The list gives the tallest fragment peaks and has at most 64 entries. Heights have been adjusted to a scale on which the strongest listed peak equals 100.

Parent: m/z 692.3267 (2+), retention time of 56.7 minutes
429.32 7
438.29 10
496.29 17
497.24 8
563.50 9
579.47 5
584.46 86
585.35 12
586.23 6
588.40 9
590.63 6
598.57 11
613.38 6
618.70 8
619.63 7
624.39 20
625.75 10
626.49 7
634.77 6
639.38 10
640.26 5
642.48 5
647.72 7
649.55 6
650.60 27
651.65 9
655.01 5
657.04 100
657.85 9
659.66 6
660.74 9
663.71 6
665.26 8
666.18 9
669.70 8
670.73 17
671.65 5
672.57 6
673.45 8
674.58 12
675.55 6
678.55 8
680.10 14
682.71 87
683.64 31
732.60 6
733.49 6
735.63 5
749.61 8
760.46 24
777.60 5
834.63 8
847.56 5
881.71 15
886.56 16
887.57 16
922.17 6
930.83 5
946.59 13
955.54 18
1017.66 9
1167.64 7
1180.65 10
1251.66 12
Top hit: AIDEPSFSVAYAN (0.85)
Modifications: none; Calculated monoisotopic mass: 1382.6354 Da; Mass error: +2.5 ppm; Intensity explained: 15%; Bond coverage: 8 of 12; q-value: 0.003; Protein's organism: Mus musculus; Observed mass: 1382.639 Da; Cleavage: one end was not made by the enzyme; Residues whose order the peaks leave open: A1-E4, P5-S6
Peak annotations: [(438.29, "y4"), (624.39, "y6"), (955.54, "y9"), (429.32, "b4"), (613.38, "b6"), (760.46, "b7"), (847.56, "b8"), (946.59, "b9"), (1017.66, "b10"), (1180.65, "b11"), (1251.66, "b12")]

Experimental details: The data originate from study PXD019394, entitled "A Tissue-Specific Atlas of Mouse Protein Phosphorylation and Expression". This sample is of Mus musculus origin. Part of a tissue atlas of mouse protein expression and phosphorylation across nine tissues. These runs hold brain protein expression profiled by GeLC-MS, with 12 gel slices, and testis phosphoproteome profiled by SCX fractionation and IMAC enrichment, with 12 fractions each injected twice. Conditions of this sample: run type: fraction series; material: brain; extract: whole proteome, in-gel tryptic digest; fraction: 3. The enzyme used for digestion was trypsin. Setup: LTQ Orbitrap, CID. Low-resolution MS/MS; allow 0.5 m/z on fragment masses.